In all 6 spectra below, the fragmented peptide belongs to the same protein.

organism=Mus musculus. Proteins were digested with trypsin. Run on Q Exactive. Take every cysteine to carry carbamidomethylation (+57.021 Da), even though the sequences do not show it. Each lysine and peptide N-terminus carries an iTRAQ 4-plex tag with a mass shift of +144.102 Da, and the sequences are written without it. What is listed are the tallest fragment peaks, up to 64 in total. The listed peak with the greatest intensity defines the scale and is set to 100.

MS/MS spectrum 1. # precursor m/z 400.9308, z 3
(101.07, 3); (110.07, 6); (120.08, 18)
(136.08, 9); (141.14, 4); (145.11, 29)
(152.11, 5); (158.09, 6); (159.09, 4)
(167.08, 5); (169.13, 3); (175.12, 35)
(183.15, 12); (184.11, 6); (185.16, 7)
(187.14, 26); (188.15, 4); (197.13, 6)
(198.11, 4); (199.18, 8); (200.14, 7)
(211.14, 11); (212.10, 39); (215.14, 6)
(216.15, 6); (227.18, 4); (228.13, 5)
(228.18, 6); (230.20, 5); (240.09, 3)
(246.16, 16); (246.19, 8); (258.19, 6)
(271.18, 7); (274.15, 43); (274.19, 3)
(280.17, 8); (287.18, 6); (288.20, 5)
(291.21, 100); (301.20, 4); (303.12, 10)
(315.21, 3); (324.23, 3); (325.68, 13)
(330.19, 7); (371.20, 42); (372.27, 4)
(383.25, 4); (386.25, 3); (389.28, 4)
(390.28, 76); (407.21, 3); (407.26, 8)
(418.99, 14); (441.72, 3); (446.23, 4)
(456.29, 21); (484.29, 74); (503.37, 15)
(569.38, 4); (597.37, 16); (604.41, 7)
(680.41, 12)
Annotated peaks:
y1 +K 291.21
y2 +V 390.28
y3 +L 503.37
y4 +T 604.41
b1 +E 274.15
b2 +P 371.20
b3 +L 484.29
b4 +L 597.37
y1-NH3 274.19
y2-H2O 372.27
b5-H2O 680.41
a1 246.16
a3 456.29
a4 569.38
internal PL-CO 183.15
internal LT-CO 187.14
internal LT-H2O 197.13
internal LL-CO 199.18
internal PL 211.14
internal LT 215.14
internal LL 227.18
internal PLL 324.23
cleaved tag 145.11
Top candidate: EPLLTLVK
Match probability: 0.99

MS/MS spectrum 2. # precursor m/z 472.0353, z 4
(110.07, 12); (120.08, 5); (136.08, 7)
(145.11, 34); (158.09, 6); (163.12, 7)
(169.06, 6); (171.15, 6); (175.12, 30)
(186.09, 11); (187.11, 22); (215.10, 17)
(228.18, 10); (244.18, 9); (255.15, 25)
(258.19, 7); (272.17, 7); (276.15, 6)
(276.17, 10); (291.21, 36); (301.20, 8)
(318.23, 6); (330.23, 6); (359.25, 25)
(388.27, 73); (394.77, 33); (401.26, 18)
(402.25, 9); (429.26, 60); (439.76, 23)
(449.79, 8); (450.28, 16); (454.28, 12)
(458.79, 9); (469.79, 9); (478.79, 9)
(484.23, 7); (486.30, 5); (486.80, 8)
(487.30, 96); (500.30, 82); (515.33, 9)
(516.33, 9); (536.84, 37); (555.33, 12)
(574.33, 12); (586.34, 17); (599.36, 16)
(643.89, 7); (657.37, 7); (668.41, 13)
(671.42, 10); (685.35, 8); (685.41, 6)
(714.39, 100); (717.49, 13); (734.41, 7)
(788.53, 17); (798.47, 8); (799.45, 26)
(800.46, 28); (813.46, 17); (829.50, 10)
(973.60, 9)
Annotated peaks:
y1 +K 291.21
y2 +P 388.27
y4 +GK 717.49
y4++ 359.25
y5 +A 788.53
y5++ 394.77
y6++ +Q 458.79
y7 +G 973.60
y7++ 487.30
y8++ +V 536.84
y10++ +DV 643.89
b1 +V 244.18
b2 +G 301.20
b3 +Q 429.26
b4 +A 500.30
b5 +V 599.36
b6 +D 714.39
b7 +V 813.46
y6-NH3++ 450.28
y7-NH3++ 478.79
a3 401.26
internal GQ-CO 158.09
internal GQ 186.09
internal VD-CO 187.11
internal VD 215.10
internal GK 330.23
cleaved tag 145.11
Top candidate: VGQAVDVVGQAGKPK
Match probability: 0.99

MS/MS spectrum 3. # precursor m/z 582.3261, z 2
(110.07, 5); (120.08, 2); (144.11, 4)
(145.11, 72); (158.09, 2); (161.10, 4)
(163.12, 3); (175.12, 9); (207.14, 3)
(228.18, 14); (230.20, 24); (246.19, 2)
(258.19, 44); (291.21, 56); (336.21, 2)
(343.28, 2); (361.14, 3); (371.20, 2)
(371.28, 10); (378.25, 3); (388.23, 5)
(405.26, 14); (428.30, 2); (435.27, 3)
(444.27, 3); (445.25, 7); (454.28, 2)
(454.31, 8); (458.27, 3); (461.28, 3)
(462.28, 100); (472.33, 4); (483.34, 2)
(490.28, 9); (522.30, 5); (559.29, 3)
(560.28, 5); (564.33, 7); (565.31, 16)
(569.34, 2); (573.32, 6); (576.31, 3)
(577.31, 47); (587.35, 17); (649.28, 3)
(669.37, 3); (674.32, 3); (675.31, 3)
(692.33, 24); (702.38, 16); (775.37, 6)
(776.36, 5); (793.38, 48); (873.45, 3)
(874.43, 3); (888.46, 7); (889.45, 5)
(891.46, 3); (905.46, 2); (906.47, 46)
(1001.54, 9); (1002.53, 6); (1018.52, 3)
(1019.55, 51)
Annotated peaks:
y1 +K 291.21
y2 +N 405.26
y3 +G 462.28
y4 +D 577.31
y5 +D 692.33
y6 +T 793.38
y7 +L 906.47
b1 +L 258.19
b2 +L 371.28
b3 +T 472.33
b4 +D 587.35
b5 +D 702.38
b7 +GN 873.45
y2-NH3 388.23
y3-H2O 444.27
y3-NH3 445.25
y4-H2O 559.29
y4-NH3 560.28
y5-H2O 674.32
y5-NH3 675.31
y6-H2O 775.37
y6-NH3 776.36
y7-H2O 888.46
y7-NH3 889.45
b3-H2O 454.31
b4-H2O 569.34
a1 230.20
a2 343.28
prec-H2O++ 573.32
cleaved tag 145.11
Top candidate: LLTDDGNK
Match probability: 0.99

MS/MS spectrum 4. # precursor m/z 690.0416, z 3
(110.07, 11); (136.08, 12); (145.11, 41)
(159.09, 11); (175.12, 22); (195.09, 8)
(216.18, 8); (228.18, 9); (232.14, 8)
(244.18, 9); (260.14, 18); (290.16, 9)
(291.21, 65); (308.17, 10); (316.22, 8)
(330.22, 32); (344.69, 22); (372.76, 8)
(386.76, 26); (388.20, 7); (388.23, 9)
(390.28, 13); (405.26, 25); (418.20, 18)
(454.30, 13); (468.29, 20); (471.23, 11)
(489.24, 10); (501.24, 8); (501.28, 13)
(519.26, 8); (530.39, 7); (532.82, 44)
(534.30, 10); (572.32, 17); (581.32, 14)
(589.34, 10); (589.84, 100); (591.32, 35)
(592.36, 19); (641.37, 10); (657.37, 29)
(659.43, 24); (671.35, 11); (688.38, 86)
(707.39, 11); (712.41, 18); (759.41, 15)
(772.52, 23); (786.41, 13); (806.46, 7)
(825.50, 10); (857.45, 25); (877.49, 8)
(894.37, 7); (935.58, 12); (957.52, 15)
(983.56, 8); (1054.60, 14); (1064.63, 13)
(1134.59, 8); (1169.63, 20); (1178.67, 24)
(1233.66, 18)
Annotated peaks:
y1 +K 291.21
y2 +N 405.26
y3 +E 534.30
y4 +G 591.32
y5 +P 688.38
y5++ 344.69
y6 +A 759.41
b2 +LK 530.39
b3 +E 659.43
b3++ 330.22
b4 +I 772.52
b4++ 386.76
b5 +Y 935.58
b5++ 468.29
b6 +E 1064.63
b6++ 532.82
b7 +N 1178.67
b7++ 589.84
y2-NH3 388.23
y5-NH3 671.35
b7-NH3++ 581.32
imm Y 136.08
cleaved tag 145.11
Top candidate: LKEIYENMAPGENK
Match probability: 0.99

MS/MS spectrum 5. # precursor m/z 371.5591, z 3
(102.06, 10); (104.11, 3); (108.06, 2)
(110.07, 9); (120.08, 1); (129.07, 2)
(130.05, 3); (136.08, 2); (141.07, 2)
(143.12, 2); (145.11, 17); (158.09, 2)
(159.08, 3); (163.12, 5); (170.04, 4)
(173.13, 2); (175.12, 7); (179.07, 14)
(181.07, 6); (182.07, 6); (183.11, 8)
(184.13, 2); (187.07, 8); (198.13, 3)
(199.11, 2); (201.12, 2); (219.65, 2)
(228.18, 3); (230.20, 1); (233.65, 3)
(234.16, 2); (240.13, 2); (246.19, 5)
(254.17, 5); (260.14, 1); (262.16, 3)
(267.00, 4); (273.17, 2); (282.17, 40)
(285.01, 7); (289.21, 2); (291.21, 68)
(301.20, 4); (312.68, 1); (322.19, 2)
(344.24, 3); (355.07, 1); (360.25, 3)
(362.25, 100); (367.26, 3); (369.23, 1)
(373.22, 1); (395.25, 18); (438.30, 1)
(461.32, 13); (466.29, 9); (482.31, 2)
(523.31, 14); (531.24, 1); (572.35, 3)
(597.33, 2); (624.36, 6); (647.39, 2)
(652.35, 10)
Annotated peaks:
y1 +K 291.21
y2 +A 362.25
y3 +V 461.32
y5 +GE 647.39
b1 +H 282.17
b2 +L 395.25
b2++ 198.13
b3 +A 466.29
b3++ 233.65
b4 +G 523.31
b4++ 262.16
b5 +E 652.35
y2-H2O 344.24
y4-H2O 572.35
a1 254.17
a2 367.26
a3 438.30
a5 624.36
internal AG 129.07
internal GE-CO 159.08
internal GE 187.07
imm E 102.06
imm H 110.07
cleaved tag 145.11
Top candidate: HLAGEVAK
Match probability: 0.99

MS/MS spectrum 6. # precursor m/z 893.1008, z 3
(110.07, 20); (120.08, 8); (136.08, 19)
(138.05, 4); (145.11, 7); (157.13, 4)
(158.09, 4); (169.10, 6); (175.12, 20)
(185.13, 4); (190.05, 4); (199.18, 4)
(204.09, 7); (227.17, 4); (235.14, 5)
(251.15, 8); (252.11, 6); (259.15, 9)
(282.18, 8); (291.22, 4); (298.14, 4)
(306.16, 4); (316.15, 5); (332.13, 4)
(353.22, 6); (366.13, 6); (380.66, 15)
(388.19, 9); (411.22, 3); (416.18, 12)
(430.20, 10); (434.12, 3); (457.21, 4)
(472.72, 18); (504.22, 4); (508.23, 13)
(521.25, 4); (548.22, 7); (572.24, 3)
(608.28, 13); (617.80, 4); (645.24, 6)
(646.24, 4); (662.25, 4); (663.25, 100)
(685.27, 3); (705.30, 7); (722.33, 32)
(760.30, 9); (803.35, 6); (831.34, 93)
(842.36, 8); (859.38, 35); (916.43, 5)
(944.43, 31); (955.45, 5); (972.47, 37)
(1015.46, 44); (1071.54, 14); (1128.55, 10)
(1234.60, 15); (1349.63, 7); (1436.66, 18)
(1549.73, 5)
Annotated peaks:
y1 +R 175.12
y2 +M 306.16
y4 +NT 521.25
y5 +S 608.28
y6 +N 722.33
y7 +H 859.38
y7++ 430.20
y8 +L 972.47
y9 +V 1071.54
y10 +Y 1234.60
y10++ 617.80
y11 +D 1349.63
y12 +S 1436.66
y13 +L 1549.73
b1 +N 259.15
b2 +E 388.19
b3 +C 548.22
b4 +D 663.25
b5 +P 760.30
b6 +A 831.34
b7 +L 944.43
b8 +A 1015.46
b9 +L 1128.55
y1-NH3 158.09
y4-NH3 504.22
y6-NH3 705.30
y7-NH3 842.36
y8-NH3 955.45
b4-H2O 645.24
a6 803.35
a7 916.43
internal AL-CO 157.13
internal PA 169.10
internal AL 185.13
internal LL-CO 199.18
internal LL 227.17
internal LH 251.15
internal HN 252.11
internal PAL 282.18
internal LSD-H2O 298.14
internal LSD 316.15
internal PALA 353.22
internal SDY 366.13
imm H 110.07
imm Y 136.08
cleaved tag 145.11
Top candidate: NECDPALALLSDYVLHNSNTMR
Match probability: 0.99

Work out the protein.
26S proteasome non-ATPase regulatory subunit 2 (Psmd2, Q8VDM4).

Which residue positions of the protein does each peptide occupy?
LKEIYENMAPGENK (106-119), HLAGEVAK (161-168), EPLLTLVK (182-189), LLTDDGNK (390-397), NECDPALALLSDYVLHNSNTMR (457-478), VGQAVDVVGQAGKPK (846-860).

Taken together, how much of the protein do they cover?
Of 908 residues, they cover 75 (8%).